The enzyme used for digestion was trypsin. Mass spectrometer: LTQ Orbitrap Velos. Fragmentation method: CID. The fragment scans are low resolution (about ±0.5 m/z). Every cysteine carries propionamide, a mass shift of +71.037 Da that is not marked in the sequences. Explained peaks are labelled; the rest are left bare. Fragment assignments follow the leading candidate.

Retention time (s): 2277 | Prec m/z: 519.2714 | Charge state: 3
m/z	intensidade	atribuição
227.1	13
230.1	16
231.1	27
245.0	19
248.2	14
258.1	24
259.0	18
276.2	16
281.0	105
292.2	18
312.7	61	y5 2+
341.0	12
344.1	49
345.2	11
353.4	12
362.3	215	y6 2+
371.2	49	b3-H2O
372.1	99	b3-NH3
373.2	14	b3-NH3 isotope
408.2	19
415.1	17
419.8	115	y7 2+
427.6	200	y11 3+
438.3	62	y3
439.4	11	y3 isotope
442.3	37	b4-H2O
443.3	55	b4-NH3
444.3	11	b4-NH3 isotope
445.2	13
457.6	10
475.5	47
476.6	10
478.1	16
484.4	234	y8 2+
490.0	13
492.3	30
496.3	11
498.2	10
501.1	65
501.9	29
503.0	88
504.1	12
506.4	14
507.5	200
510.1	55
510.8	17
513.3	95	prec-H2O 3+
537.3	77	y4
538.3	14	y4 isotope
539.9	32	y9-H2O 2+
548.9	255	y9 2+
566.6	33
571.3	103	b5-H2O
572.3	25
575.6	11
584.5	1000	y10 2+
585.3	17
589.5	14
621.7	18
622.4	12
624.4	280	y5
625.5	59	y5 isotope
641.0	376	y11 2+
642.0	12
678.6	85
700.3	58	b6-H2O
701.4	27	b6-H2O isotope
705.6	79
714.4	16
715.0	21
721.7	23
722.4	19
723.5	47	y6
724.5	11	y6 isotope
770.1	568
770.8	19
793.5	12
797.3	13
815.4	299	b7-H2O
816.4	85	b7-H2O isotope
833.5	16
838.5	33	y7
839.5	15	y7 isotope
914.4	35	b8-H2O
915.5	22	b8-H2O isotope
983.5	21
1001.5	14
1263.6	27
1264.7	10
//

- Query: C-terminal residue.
  Lysine [K].

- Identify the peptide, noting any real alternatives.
  QFIAEEDVSVYKK
Estimated confidence: very high

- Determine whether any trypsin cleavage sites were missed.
  1 skipped, after K12.

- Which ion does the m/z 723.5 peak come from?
  The peak at m/z 723.5 comes from y6, that is, the last 6 residues (VSVYKK), charge 1+.